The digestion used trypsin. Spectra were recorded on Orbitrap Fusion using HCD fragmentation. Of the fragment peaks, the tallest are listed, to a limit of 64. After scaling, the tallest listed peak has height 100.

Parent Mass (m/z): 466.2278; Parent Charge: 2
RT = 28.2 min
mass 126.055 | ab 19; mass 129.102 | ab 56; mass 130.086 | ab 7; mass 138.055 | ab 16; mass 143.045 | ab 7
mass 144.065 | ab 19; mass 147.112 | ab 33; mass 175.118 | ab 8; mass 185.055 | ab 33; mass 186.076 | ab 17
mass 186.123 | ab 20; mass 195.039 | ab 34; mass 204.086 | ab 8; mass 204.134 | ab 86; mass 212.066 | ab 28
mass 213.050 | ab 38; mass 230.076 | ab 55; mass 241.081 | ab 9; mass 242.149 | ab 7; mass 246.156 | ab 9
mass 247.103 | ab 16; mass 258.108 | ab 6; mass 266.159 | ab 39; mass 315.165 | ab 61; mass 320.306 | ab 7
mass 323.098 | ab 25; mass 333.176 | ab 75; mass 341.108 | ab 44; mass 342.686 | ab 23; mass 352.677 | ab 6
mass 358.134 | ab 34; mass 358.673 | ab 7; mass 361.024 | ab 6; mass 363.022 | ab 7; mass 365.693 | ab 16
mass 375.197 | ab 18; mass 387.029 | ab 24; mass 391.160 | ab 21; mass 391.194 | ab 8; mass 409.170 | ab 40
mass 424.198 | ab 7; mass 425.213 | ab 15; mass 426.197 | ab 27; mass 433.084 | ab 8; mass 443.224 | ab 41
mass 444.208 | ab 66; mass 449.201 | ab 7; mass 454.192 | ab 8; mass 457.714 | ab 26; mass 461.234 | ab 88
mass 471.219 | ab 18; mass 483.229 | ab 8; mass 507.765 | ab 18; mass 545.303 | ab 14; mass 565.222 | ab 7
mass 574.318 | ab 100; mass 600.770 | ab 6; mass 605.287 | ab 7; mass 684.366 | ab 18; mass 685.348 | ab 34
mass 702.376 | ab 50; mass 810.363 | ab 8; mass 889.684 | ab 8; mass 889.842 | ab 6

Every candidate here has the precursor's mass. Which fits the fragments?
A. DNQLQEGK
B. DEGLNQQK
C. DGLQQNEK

A, that is, DNQLQEGK. How many b and y ions match? 9 for A, 1 for B and 1 for C.

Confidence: 0.99
Marked peaks: 129.102 is y1-H2O | 130.086 is y1-NH3 | 147.112 is y1 | 186.123 is y2-H2O | 204.134 is y2 | 212.066 is b2-H2O | 213.050 is b2-NH3 | 230.076 is b2 | 242.149 is internal QL | 258.108 is internal QE | 315.165 is y3-H2O | 333.176 is y3 | 341.108 is b3-NH3 | 342.686 is y6-H2O²⁺ | 358.134 is b3 | 443.224 is y4-H2O | 444.208 is y4-NH3 | 454.192 is b4-NH3 | 457.714 is precursor-NH3²⁺ | 461.234 is y4 | 471.219 is b4 | 574.318 is y5 | 684.366 is y6-H2O | 685.348 is y6-NH3 | 702.376 is y6